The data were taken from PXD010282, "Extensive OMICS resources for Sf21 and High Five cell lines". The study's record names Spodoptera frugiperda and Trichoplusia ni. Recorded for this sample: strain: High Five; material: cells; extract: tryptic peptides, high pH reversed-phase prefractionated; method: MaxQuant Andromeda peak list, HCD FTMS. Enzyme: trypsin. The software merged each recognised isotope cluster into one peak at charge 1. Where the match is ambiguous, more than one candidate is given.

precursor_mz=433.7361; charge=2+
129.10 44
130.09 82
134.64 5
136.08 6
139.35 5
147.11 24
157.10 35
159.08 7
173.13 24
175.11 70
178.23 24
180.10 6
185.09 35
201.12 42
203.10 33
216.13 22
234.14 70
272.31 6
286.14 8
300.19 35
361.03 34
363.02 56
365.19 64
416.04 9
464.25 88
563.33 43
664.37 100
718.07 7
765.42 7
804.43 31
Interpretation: TTTVVMSK (confident)
Modified residues: none
Molecular formula: C36H67N9O13S
Calculated monoisotopic mass: 865.4579 Da
Precursor error: -0.3 ppm
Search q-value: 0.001
Residues the ladder does not order: none
Interpreted peaks:
  129.10 y1-H2O
  130.09 y1-NH3
  147.11 y1
  173.13 internal-TV-CO
  175.11 a2
  185.09 b2-H2O
  201.12 internal-TV
  203.10 b2
  216.13 y2-H2O
  234.14 y2
  286.14 b3-H2O
  300.19 internal-TVV
  365.19 y3
  464.25 y4
  563.33 y5
  664.37 y6
  765.42 y7